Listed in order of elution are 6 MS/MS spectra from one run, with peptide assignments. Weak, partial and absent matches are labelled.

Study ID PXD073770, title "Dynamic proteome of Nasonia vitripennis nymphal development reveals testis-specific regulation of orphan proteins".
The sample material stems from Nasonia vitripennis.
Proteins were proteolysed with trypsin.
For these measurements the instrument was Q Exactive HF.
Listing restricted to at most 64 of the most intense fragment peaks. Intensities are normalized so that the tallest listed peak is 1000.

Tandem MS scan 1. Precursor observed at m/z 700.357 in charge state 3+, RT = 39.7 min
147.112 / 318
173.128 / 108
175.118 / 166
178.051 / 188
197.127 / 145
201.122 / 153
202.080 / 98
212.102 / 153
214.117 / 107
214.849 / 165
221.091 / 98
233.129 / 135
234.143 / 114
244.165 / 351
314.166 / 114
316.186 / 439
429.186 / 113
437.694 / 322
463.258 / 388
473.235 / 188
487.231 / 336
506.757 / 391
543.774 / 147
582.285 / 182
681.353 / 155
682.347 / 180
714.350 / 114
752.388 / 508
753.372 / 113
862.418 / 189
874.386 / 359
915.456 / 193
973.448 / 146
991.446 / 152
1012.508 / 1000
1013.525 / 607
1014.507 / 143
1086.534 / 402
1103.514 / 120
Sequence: SNNNAVHHVLPYAVNYASK picked at isotope +1
Confidence in the match: 0.99
Modifications: none
Protein match: Presequence protease, mitochondrial (A0A7M7PZH9)
Position in protein: 832-850
Labelled peaks: y_1 = 147.112, b_2 = 202.080, VN internal = 214.117, y_2 = 234.143, b_8-17^2+ = 429.186, b_8^2+ = 437.694, b_9^2+ = 487.231, y_9^2+ = 506.757, b_10^2+ = 543.774, y_5 = 582.285, y_6 = 681.353, y_7 = 752.388, b_8 = 874.386, y_8 = 915.456, b_9 = 973.448, y_9 = 1012.508, b_10 = 1086.534

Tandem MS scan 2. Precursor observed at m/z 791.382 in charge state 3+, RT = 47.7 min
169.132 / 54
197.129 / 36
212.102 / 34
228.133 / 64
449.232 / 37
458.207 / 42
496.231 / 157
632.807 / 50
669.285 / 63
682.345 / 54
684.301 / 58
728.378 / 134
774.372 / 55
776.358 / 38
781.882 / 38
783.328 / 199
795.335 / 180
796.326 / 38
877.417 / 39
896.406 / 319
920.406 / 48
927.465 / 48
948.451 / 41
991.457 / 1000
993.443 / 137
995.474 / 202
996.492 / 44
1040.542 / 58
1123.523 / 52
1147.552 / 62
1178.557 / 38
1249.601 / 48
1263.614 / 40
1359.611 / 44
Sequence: SDHTEVNIVQTGVPVSEEDSTK picked at isotope +1
Confidence in the match: 0.90
Modifications: none
Protein match: Activator of Hsp90 ATPase AHSA1-like N-terminal domain-containing protein (100114424, A0A7M7LMP7)
Position in protein: 298-319
Labelled peaks: VP-28 internal = 169.132, VP internal = 197.129, NI internal = 228.133, y_9^2+ = 496.231, b_6 = 669.285, b_7 = 783.328, y_7 = 795.335, b_8 = 896.406, y_9 = 991.457, b_9 = 995.474, b_10 = 1123.523, y_11 = 1147.552, b_12-18 = 1263.614, y_13-17 = 1359.611

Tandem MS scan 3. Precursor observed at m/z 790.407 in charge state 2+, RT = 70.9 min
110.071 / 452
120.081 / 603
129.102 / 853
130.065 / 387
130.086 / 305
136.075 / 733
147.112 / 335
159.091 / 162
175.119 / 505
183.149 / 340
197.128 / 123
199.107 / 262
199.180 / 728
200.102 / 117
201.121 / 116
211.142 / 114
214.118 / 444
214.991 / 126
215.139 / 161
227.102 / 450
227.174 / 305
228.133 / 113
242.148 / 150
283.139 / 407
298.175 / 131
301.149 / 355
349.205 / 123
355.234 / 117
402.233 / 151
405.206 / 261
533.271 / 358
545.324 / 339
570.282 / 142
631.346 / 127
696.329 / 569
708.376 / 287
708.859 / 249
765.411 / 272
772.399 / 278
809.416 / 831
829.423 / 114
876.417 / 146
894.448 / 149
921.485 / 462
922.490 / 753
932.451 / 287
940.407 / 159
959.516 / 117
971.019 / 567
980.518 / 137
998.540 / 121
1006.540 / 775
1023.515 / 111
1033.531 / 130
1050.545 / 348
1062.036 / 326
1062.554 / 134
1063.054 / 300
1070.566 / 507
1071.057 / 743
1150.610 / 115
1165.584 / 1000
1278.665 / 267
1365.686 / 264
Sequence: VNSIDQILYQTER picked at isotope +1
Confidence in the match: 0.99
Modifications: none
Protein match: Malectin domain-containing protein (A0A7M7PY66)
Position in protein: 74-86
Labelled peaks: Y immonium = 136.075, y_1 = 175.119, b_2 = 214.118, b_3-18 = 283.139, b_3 = 301.149, QIL internal = 355.234, y_3 = 405.206, y_4 = 533.271, y_5 = 696.329, y_6 = 809.416, y_7 = 922.490, y_8-17 = 1033.531, y_8 = 1050.545, y_9 = 1165.584, y_10 = 1278.665, y_11 = 1365.686

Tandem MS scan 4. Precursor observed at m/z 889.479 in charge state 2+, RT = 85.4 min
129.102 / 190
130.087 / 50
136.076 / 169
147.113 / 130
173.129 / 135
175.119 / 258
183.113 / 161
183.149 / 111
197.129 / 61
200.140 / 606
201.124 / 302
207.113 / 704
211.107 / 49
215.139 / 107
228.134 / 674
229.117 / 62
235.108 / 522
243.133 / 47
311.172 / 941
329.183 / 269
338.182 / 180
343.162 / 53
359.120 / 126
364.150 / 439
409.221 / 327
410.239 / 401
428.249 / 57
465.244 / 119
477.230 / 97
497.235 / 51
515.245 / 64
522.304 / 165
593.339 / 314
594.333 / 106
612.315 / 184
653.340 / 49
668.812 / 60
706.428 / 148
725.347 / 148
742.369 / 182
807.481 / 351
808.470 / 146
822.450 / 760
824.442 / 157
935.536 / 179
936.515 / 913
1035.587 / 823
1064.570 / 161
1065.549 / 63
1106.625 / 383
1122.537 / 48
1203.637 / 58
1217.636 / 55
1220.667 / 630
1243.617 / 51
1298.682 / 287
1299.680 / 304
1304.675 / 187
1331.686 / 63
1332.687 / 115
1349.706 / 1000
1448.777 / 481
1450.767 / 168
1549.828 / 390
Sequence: NLTVENAVETLALAYR picked at isotope +1
Confidence in the match: 0.99
Modifications: none
Protein match: Uncharacterized protein (A0A7M7IPT6)
Position in protein: 282-297
Labelled peaks: Y immonium = 136.076, TV-28 internal = 173.129, y_1 = 175.119, TV-18 internal = 183.113, LT-18 internal = 197.129, a_2 = 200.140, TV internal = 201.124, AY-28 internal = 207.113, b_2-17 = 211.107, LT internal = 215.139, b_2 = 228.134, VE internal = 229.117, AY internal = 235.108, b_3-18 = 311.172, b_3 = 329.183, y_2 = 338.182, VEN internal = 343.162, y_3 = 409.221, b_4-18 = 410.239, b_4 = 428.249, y_4 = 522.304, y_5 = 593.339, y_6 = 706.428, b_7-17 = 725.347, b_7 = 742.369, y_7 = 807.481, y_8 = 936.515, y_9 = 1035.587, y_10 = 1106.625, y_11-17 = 1203.637, y_11 = 1220.667, y_12-18 = 1331.686, y_12-17 = 1332.687, y_12 = 1349.706, y_13 = 1448.777, y_14 = 1549.828

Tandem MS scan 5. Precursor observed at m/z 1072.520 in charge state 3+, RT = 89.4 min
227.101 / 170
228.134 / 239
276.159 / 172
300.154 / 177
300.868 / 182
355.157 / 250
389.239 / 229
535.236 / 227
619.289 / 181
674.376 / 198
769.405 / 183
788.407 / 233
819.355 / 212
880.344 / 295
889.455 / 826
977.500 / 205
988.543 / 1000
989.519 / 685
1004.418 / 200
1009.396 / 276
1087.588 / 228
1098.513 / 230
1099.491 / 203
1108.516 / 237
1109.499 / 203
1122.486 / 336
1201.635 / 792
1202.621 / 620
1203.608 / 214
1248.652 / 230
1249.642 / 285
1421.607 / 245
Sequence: SVDPADAYNGVEC[+57.0215]SSLSFLNVVTNGDILEK picked at isotope +2
Confidence in the match: 0.80
Also possible: SVDPADAYN[+0.9840]GVEC[+57.0215]SSLSFLNVVTNGDILEK picked at isotope +1 - 0.10
Protein match: Clustered mitochondria protein homolog (A0A7M7GCA3)
Position in protein: 201-230
Labelled peaks (top candidate): LN internal = 228.134, y_2 = 276.159, y_3 = 389.239, y_6 = 674.376, y_7 = 788.407, b_8 = 819.355, y_8 = 889.455, y_9 = 988.543, y_18-18^2+ = 989.519, y_10 = 1087.588, y_11 = 1201.635

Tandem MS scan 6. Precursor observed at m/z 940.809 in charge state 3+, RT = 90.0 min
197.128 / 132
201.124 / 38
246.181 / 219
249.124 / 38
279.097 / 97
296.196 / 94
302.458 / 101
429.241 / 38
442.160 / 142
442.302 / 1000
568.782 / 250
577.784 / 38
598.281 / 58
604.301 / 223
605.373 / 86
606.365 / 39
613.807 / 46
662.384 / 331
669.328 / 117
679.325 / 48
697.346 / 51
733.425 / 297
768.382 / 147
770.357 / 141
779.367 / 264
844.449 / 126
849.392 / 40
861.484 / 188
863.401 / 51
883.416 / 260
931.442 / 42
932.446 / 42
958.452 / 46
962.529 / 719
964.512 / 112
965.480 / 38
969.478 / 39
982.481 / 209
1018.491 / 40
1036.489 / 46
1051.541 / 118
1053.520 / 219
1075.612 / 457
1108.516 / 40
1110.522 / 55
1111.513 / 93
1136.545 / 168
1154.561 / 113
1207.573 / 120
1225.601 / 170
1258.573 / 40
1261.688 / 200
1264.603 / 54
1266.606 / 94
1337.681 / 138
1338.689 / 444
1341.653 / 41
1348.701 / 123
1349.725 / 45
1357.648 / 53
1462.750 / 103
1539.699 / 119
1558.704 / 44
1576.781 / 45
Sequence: APSGNLEVDVATAMNSWITQAGYPVVK picked at isotope +2
Confidence in the match: 0.98
Modifications: none
Protein match: Aminopeptidase N (A0A7M7QIJ2)
Position in protein: 2229-2255
Labelled peaks: PV internal = 197.128, y_2 = 246.181, PVV internal = 296.196, y_4 = 442.302, PSGNLE internal = 598.281, y_5 = 605.373, y_6 = 662.384, b_7 = 669.328, y_7 = 733.425, b_8 = 768.382, y_8-17 = 844.449, y_8 = 861.484, b_9 = 883.416, y_9 = 962.529, b_10 = 982.481, b_11-17 = 1036.489, b_11 = 1053.520, y_10 = 1075.612, b_12-18 = 1136.545, b_12 = 1154.561, b_13-18 = 1207.573, b_13 = 1225.601, y_11 = 1261.688, y_12 = 1348.701, y_13 = 1462.750, b_16-18 = 1539.699, y_14-17 = 1576.781